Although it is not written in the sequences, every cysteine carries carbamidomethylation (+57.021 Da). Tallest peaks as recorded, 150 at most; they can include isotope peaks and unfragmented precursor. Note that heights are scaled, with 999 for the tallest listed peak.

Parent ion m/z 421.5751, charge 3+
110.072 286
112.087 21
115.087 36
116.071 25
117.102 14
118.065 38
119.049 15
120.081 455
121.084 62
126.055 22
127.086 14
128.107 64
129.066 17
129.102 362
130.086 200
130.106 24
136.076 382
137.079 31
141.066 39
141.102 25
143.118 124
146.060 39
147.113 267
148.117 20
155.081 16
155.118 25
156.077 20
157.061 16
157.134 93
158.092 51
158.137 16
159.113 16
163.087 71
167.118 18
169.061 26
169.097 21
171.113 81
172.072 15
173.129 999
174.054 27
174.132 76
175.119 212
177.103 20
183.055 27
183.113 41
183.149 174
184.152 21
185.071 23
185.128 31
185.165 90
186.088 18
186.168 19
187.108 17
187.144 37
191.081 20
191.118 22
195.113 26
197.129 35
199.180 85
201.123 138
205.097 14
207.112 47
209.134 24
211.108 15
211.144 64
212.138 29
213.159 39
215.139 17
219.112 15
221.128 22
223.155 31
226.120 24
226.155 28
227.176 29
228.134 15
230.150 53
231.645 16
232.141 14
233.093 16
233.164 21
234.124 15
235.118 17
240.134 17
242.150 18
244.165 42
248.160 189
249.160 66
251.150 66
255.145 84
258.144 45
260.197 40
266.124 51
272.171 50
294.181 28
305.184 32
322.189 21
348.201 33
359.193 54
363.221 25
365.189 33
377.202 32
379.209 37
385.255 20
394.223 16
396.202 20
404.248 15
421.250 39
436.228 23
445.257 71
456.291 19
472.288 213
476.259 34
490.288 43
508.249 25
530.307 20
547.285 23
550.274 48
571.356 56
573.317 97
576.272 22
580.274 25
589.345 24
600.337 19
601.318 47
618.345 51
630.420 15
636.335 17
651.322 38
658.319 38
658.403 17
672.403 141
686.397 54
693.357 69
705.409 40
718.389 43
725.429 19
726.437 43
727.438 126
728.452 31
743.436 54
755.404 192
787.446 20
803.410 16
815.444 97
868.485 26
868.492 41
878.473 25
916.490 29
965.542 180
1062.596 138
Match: SLPPLHQLETK (secure, 99%)
Modified residues: none | Chemical formula: C57H95N15O17 | Calculated monoisotopic mass: 1261.7030 Da | Precursor mass error: +0.3 ppm | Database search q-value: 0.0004 | Peptide ends: one end was not made by the enzyme
Peak annotations:
110.072,imm. H
116.071,y2-NH3++
129.102,y1-H2O
130.086,y1-NH3
130.106,y1-H2O iso1
147.113,y1
148.117,y1 iso1
173.129,a2
174.132,a2 iso1
183.113,b2-H2O
201.123,b2
230.150,y2-H2O
248.160,y2
348.201,internal-PLH
359.193,y3-H2O
377.202,y3
379.209,internal-LHQ
445.257,internal-PPLH
476.259,internal-PLHQ
490.288,y4
508.249,internal-HQLE
573.317,internal-PPLHQ
589.345,internal-PLHQL
600.337,y5-H2O
601.318,y5-NH3
618.345,y5
686.397,internal-PPLHQL
718.389,internal-PLHQLE
755.404,y6
868.492,y7
965.542,y8
1062.596,y9

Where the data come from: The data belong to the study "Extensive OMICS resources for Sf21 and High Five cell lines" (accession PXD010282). Organisms in this study: Spodoptera frugiperda and Trichoplusia ni. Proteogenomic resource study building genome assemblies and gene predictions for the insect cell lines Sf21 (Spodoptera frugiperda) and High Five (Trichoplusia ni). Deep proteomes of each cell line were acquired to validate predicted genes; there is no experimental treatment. The sample: strain: Sf21; material: cells; extract: tryptic peptides, high pH reversed-phase prefractionated; method: MaxQuant Andromeda peak list, HCD FTMS. The enzyme used for digestion was trypsin. Charge deconvolution was applied to those fragments whose charge was readable.